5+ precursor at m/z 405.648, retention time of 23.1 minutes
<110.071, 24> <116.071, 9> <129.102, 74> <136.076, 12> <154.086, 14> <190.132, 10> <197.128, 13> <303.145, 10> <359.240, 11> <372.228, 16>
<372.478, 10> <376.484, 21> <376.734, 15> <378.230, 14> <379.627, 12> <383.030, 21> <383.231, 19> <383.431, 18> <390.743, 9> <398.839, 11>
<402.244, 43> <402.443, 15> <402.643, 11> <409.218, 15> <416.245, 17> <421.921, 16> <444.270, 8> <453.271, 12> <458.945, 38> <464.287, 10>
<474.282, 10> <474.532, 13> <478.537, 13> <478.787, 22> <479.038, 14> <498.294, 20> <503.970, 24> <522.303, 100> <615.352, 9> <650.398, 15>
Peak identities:
522.303 → y4
402.244 → precursor-NH3(5+)
458.945 → b12(3+)
110.071 → H immonium
416.245 → b11(3+)
402.443 → precursor-NH3(5+) 13C
650.398 → y5
378.230 → b10(3+)
136.076 → Y immonium
402.643 → precursor-NH3(5+) 13C2
359.240 → y3
615.352 → b11-NH3(2+)
ID: RIHTVRVRGGNKKYRAL
Assignment confidence: 90%
Chemical formula: C88H154N34O21 | Monoisotopic mass: 2023.2028 Da | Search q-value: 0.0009 | Measured neutral mass: 2023.204 Da | Stretches of unproven order: R1-G10, R15-L17

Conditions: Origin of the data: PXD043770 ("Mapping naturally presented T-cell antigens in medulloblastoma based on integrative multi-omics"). The sample derives from Homo sapiens. Immunopeptidomics atlas of medulloblastoma: HLA class I and class II peptides were immunoprecipitated from tumors of patients and sequenced by LC-MS/MS to find tumor-associated antigens, compared against a benign immunopeptidome database and integrated with transcriptomic and epigenetic data. Each tumor gives HLA class I and, for some, class II eluates, often with repeated injections. Recorded for this sample: material: brain tumor tissue; clinical group: medulloblastoma; extract: HLA class II immunoprecipitation (Tü39 and L243). No protease step here; the peptides were measured undigested. Instrument: Orbitrap Fusion Lumos, HCD.